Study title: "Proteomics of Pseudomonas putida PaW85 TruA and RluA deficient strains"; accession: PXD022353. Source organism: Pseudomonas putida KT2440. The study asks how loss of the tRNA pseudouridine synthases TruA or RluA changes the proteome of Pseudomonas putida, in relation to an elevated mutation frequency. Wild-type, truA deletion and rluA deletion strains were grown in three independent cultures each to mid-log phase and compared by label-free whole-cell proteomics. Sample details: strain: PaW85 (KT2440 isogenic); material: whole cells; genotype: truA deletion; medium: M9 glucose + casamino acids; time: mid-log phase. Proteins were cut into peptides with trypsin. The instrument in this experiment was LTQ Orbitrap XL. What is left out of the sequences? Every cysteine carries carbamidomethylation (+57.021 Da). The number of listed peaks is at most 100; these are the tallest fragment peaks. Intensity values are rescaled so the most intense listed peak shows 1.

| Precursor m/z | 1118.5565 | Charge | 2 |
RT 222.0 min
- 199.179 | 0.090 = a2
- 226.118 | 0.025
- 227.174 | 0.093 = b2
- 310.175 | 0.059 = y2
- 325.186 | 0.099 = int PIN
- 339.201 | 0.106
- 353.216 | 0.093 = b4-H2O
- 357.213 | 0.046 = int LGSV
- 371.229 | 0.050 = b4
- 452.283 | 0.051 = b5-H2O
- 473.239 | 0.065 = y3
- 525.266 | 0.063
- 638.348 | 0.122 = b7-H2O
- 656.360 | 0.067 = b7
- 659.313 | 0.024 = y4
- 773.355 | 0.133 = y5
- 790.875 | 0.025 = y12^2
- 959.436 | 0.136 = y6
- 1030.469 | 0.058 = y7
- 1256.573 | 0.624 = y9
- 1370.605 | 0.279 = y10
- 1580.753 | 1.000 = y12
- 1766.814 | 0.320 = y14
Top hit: LLGSVGEPINPEAWNWYYK
How sure: 99%
Mods: none; Mass error: -0.7 ppm; Protein: Acetyl-coenzyme A synthetase 1 (acsA1, Q88EH6); Location: 382-400; Taxon: Pseudomonas putida